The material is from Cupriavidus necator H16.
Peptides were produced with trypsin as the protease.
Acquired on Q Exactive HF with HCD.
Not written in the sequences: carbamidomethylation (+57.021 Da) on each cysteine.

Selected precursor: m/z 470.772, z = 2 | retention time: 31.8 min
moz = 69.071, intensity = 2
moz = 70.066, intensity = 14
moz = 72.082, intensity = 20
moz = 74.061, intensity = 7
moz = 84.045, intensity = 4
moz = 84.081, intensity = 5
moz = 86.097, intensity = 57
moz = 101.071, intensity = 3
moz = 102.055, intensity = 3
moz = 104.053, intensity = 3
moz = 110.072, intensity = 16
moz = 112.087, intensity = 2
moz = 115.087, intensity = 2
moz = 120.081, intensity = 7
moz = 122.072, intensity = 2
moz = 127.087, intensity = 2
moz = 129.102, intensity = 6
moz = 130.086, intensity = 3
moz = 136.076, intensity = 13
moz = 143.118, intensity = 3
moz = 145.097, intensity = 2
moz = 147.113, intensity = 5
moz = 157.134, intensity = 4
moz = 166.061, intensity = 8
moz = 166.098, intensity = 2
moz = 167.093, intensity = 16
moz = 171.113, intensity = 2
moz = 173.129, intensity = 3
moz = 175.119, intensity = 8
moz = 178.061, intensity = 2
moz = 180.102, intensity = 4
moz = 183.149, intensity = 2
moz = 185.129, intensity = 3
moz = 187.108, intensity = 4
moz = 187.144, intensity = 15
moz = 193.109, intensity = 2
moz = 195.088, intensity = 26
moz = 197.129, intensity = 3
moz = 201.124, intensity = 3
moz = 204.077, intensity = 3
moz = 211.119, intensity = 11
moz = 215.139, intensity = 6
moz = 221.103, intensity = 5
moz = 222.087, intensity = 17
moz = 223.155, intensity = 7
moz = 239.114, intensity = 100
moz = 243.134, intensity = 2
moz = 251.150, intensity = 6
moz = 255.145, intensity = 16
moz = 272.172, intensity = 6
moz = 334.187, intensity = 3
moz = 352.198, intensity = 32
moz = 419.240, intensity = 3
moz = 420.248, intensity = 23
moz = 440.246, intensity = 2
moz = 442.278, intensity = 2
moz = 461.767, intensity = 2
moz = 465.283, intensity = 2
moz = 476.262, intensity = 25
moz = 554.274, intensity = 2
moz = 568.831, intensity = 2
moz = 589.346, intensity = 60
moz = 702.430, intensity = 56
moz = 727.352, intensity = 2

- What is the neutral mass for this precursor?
  939.529 Da [(m/z − 1.00728) × 2].

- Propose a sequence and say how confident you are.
  THILGFPR (99%)

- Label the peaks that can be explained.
  70.066 is Imm-P, 74.061 is a1, 86.097 is Imm-L/I, 110.072 is Imm-H, 112.087 is Imm-R-NH3, 120.081 is Imm-F, 143.118 is int. LG-CO, 171.113 is int. LG, 175.119 is y1, 211.119 is a2, 221.103 is b2-H2O, 223.155 is int. HI-CO, 239.114 is b2, 251.150 is int. HI, 255.145 is y2-NH3, 272.172 is y2, 334.187 is b3-H2O, 352.198 is b3, 419.240 is y3, 420.248 is y7^2+, 461.767 is prec-H2O^2+, 465.283 is b4, 476.262 is y4, 589.346 is y5, 702.430 is y6

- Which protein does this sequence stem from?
  5-methyltetrahydropteroyltriglutamate--homocysteine methyltransferase (metE, Q0K0V6), residues 4 to 11.

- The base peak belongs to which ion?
  mz=239.114; ion=b2; description=the first 2 residues (TH), charge 1+